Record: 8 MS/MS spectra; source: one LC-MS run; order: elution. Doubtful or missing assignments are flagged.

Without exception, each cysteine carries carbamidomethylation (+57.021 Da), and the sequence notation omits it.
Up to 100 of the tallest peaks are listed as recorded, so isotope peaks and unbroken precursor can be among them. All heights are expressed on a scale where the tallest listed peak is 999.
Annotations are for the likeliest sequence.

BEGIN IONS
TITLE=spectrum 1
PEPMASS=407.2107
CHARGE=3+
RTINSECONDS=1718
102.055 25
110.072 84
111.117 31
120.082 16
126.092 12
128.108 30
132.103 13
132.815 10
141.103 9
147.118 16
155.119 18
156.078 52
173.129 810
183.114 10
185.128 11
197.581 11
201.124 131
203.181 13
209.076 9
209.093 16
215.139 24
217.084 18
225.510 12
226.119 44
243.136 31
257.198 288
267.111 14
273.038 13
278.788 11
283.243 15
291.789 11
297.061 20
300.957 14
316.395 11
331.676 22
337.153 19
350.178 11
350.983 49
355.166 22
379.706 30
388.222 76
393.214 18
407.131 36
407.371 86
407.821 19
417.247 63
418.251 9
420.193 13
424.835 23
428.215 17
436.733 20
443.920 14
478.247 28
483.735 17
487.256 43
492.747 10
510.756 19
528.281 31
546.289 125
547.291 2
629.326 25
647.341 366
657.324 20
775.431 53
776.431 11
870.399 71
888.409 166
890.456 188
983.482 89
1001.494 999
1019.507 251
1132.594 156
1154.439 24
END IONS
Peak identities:
- 1001.49: y8-H2O
- 173.13: a2
- 647.34: y5
- 1019.51: y8
- 890.46: y7
- 1132.59: y9
- 201.12: b2
- 546.29: y4
- 388.22: y6^2
- 417.25: y3
- 775.43: y6
- 243.14: y2-H2O
- 528.28: y4-H2O
- 379.71: y6-NH3^2
- 629.33: y5-H2O
- 102.06: Imm-E
- 436.73: y7-H2O^2
- 132.10: y1
- 776.43: y6 13C
- 183.11: b2-H2O
- 418.25: y3 13C
- 547.29: y4 13C
Ranking: {"SLEDKTEREL": "99%"}
Modified residues: none | Elemental formula: C50H86N14O21 | Calculated mass: 1218.6092 Da | Bond coverage: 8 of 9

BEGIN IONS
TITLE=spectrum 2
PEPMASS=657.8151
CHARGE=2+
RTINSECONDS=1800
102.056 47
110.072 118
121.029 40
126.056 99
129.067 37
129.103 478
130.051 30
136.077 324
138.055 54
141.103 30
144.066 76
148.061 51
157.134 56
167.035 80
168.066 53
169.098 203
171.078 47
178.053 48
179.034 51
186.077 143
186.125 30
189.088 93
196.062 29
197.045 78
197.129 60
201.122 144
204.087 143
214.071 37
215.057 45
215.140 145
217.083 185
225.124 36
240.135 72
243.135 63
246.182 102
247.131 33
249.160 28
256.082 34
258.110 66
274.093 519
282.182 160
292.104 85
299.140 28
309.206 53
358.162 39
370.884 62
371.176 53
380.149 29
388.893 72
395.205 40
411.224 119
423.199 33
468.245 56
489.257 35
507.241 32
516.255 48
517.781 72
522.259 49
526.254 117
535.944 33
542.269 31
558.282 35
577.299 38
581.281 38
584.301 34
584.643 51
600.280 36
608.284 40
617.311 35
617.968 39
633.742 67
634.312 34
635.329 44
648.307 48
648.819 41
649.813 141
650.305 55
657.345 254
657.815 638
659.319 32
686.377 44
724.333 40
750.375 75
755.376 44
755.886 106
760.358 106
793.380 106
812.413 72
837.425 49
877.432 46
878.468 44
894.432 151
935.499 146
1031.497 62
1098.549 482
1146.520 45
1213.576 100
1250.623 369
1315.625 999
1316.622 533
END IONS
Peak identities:
- 657.82: precursor^2
- 1098.55: y9
- 136.08: Imm-Y
- 217.08: b2
- 935.50: y8
- 793.38: b7
- 246.18: y2
- 1213.58: y10
- 189.09: a2
- 750.38: y6
- 468.25: y8^2
- 522.26: y4
- 102.06: Imm-E
- 878.47: y7
- 686.38: y6-CH4SO
- 648.82: precursor-H2O^2
- 380.15: b3
Ranking: {"TDYGKDLM[Oxidation]EKV": "95%"}
Modified residues: oxidation on M8 | Elemental formula: C56H91N13O21S | Calculated mass: 1313.6173 Da | Bond coverage: 7 of 10

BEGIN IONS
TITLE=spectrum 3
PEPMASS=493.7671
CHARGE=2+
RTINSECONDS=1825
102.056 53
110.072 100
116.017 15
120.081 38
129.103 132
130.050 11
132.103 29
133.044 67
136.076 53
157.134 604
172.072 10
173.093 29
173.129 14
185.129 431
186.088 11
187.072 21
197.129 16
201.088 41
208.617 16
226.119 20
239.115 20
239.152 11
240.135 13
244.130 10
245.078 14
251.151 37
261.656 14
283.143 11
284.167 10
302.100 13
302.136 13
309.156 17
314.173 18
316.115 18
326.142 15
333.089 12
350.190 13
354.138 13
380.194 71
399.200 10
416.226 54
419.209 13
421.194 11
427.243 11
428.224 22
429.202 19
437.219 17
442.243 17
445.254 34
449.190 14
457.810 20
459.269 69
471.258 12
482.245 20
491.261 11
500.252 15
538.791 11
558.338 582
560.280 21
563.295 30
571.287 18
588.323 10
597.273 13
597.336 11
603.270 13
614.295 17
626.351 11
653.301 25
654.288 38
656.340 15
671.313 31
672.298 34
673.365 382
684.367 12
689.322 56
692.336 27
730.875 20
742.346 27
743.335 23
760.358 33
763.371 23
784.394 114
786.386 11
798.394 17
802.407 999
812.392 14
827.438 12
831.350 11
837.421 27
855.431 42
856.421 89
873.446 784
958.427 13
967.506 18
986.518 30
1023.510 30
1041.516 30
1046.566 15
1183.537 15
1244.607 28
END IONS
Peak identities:
- 802.41: y7
- 873.45: y8
- 157.13: a2
- 558.34: y5
- 185.13: b2
- 673.37: y6
- 784.39: y7-H2O
- 856.42: y8-NH3
- 459.27: y4
- 102.06: Imm-E
- 855.43: b8
- 201.09: AE internal
- 173.09: AE-CO internal
- 132.10: y1
- 837.42: b8-H2O
- 428.22: b8^2
- 429.20: b4
- 314.17: b3
- 316.12: AED internal
- 442.24: y4-NH3
- 656.34: y6-NH3
- 245.08: ED internal
- 827.44: a8
- 684.37: b6
- 427.24: VRGN internal
- 172.07: GN internal
Ranking: {"LAEDVRGNL": "95%"}
Modified residues: none | Elemental formula: C41H71N13O15 | Calculated mass: 985.5193 Da | Bond coverage: 7 of 8

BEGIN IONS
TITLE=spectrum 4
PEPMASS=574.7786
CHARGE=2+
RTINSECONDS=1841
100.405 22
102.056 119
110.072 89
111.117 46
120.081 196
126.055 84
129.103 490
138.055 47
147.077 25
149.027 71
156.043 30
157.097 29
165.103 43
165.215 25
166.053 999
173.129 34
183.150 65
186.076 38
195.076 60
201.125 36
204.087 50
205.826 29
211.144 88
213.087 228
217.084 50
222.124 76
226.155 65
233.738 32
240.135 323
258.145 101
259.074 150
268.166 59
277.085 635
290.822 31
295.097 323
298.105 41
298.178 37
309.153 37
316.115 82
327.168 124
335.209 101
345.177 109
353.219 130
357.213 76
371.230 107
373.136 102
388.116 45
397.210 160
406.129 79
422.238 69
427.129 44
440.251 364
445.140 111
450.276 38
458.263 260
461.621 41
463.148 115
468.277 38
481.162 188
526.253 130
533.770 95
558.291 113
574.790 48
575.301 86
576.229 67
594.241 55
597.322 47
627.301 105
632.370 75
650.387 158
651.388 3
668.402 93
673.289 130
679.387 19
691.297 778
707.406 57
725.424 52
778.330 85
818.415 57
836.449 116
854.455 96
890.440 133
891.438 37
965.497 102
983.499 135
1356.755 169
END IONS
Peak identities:
- 166.05: y1
- 691.30: y6
- 277.09: y2-H2O
- 440.25: b4-H2O
- 240.14: b2-H2O
- 295.10: y2
- 458.26: b4
- 481.16: y4
- 397.21: PLGE internal
- 650.39: b6-H2O
- 983.50: b9
- 526.25: PLGEE internal
- 673.29: y6-H2O
- 353.22: b3-H2O
- 102.06: a1
- 836.45: b8-H2O
- 463.15: y4-H2O
- 371.23: b3
- 627.30: y6-CH4SO
- 965.50: b9-H2O
- 258.15: b2
- 854.46: b8
- 668.40: b6
- 211.14: PL internal
- 778.33: y7
- 316.12: GEE internal
- 406.13: y3-H2O
- 183.15: PL-CO internal
- 268.17: PLG internal
- 707.41: b7-H2O
- 594.24: y5
- 725.42: b7
- 298.11: GEE-H2O internal
- 298.18: LSP internal
- 201.13: LS internal
- 173.13: LS-CO internal
- 651.39: b6-H2O 13C
Ranking: {"EKLSPLGEEM[Oxidation]": "99%"}
Modified residues: oxidation on M10 | Elemental formula: C48H81N11O19S | Calculated mass: 1147.5431 Da | Bond coverage: 8 of 9

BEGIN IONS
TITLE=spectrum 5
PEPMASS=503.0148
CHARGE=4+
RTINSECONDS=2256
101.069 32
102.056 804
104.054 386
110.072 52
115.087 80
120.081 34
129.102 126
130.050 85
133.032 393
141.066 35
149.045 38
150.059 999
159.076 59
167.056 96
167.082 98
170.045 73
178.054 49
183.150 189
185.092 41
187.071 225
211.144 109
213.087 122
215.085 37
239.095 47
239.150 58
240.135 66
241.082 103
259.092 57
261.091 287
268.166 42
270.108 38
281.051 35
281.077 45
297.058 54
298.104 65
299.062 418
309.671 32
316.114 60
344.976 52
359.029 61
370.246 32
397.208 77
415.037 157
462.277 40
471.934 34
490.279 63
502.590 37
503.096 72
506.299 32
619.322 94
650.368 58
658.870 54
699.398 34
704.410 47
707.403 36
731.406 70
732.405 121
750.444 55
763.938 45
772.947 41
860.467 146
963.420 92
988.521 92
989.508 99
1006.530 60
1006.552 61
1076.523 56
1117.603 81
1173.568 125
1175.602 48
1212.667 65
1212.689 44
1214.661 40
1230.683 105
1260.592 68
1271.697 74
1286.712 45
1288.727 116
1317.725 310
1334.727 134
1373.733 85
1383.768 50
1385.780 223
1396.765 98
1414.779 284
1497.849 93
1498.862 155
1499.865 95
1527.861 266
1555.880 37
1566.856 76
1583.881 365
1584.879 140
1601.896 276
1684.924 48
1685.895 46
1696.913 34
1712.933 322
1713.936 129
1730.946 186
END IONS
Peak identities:
- 150.06: y1
- 102.06: Imm-E
- 104.05: Imm-M
- 1583.88: b14-H2O
- 1712.93: b15-H2O
- 1317.73: b11-NH3
- 261.09: y2-H2O
- 1414.78: b12-NH3
- 1601.90: b14
- 1527.86: b13-NH3
- 187.07: GE internal
- 183.15: PL-CO internal
- 1730.95: b15
- 860.47: b7-NH3
- 1584.88: b14-H2O 13C
- 1334.73: b11
- 1713.94: b15-H2O 13C
- 732.41: b6-NH3
- 211.14: PL internal
- 1230.68: b10-NH3
- 241.08: EE-H2O internal
- 989.51: b8-NH3
- 167.08: SP-H2O internal
- 619.32: b5-NH3
- 988.52: b8-H2O
- 1117.60: b9-NH3
- 397.21: PLGE internal
- 1260.59: y11
- 240.14: b2-NH3
- 298.10: GEE-H2O internal
- 490.28: b4-NH3
- 1006.53: b8
- 316.11: GEE internal
- 159.08: GE-CO internal
- 239.15: b2-H2O
- 259.09: EE internal
- 658.87: b11-H2O^2
- 110.07: Imm-H
- 763.94: b13-H2O^2
- 268.17: PLG internal
- 185.09: SP internal
- 772.95: b13^2
- 707.40: b12-H2O^2
- 370.25: b3
- 309.67: b5-H2O^2
- 101.07: a1
Ranking: {"QKLHELQEKLSPLGEEM": "99%"}
Modified residues: none | Elemental formula: C87H145N23O29S | Calculated mass: 2008.0299 Da | Bond coverage: 8 of 16

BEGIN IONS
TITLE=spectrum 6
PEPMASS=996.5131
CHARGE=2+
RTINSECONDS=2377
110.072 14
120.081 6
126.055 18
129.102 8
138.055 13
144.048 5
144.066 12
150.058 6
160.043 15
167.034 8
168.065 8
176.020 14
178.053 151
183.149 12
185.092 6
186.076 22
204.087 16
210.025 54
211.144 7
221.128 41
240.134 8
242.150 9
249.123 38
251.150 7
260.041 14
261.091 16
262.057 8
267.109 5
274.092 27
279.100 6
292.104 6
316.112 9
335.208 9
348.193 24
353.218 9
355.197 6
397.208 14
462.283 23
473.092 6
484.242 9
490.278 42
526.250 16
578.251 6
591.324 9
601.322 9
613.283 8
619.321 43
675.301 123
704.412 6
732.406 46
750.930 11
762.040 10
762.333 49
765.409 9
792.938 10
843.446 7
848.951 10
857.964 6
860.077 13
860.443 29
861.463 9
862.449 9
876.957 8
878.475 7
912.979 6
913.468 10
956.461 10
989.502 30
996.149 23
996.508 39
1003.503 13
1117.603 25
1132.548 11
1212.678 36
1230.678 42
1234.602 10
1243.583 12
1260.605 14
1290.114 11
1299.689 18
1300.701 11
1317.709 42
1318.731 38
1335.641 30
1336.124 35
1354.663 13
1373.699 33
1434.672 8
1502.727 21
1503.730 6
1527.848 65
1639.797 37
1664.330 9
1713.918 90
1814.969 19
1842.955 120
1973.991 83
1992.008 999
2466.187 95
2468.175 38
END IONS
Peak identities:
- 1992.01: precursor
- 675.30: y6
- 1842.96: b16
- 1713.92: b15
- 1527.85: b13
- 762.33: y7
- 732.41: b6
- 619.32: b5
- 1317.71: b11
- 1230.68: b10
- 490.28: b4
- 996.51: precursor^2
- 1639.80: y14
- 1212.68: b10-H2O
- 1373.70: y12
- 989.50: b8
- 1117.60: b9
- 462.28: a4
- 1502.73: y13
- 1814.97: a16
- 1299.69: b11-H2O
- 526.25: PLGEE internal
- 261.09: y2-H2O
- 110.07: Imm-H
- 397.21: PLGE internal
- 1260.61: y11
- 1003.50: y9
- 1243.58: y11-NH3
- 1300.70: b11-H2O 13C
- 1132.55: y10
- 848.95: b15-NH3^2
- 792.94: b14^2
- 913.47: b16-NH3^2
- 316.11: GEE internal
- 335.21: b3-H2O
- 353.22: b3
- 591.32: a5
- 876.96: y15^2
- 240.13: b2
- 843.45: b7-NH3
- 150.06: y1
- 578.25: y5
- 279.10: y2
- 355.20: SPLG internal
- 1503.73: y13 13C
- 912.98: b16-H2O^2
- 704.41: a6
Ranking: {"[Gln->pyro-Glu]-QKLHELQEKLSPLGEEM": "99%"}
Modified residues: cyclisation to pyroglutamate on the N-terminus | Elemental formula: C87H142N22O29S | Calculated mass: 1991.0034 Da | Bond coverage: 15 of 16

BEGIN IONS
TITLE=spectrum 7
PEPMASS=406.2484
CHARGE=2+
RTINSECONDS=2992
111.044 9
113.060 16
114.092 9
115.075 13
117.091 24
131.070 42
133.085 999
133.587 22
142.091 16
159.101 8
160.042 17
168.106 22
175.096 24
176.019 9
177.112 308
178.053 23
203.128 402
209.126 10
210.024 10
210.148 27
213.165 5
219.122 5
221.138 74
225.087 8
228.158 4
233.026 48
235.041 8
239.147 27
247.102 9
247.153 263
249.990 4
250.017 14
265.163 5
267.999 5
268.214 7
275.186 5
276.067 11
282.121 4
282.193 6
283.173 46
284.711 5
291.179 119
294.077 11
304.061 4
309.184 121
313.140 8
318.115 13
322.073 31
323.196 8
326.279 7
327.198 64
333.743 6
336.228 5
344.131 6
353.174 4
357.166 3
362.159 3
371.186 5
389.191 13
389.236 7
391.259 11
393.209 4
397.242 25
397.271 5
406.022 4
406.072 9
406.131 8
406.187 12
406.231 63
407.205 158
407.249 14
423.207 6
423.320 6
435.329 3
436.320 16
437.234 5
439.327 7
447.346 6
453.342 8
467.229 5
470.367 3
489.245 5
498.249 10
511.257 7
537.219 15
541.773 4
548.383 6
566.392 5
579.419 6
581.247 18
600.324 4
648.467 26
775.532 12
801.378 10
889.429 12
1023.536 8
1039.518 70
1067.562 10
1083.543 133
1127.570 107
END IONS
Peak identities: no assignments
Ranking: unidentified

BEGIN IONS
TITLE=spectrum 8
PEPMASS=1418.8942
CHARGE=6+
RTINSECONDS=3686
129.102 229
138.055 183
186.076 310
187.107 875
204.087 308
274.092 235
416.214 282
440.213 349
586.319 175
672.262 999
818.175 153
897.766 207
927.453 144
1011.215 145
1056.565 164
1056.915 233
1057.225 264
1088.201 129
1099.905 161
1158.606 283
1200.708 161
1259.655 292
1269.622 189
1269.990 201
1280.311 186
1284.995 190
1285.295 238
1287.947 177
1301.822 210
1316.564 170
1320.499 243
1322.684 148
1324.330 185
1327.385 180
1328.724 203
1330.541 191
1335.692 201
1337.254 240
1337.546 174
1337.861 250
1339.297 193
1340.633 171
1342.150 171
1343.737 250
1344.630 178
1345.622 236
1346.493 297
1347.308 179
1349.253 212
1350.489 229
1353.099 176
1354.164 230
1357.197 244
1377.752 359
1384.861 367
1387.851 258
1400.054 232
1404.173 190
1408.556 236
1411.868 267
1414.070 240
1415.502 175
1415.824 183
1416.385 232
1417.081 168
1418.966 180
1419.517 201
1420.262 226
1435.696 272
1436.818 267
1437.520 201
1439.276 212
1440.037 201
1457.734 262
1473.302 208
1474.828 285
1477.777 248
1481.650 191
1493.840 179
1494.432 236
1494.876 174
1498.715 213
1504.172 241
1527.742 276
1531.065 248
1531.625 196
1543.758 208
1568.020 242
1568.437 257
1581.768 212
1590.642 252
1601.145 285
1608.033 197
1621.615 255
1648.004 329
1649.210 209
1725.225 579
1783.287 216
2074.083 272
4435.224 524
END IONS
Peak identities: no assignments
Ranking: unidentified

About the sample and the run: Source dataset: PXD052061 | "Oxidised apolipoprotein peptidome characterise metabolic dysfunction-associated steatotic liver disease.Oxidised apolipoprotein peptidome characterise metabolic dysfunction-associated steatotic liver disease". The biological material was derived from Homo sapiens. Sample conditions: material: serum. No protease was added before measurement. The mass spectrometer was Q Exactive.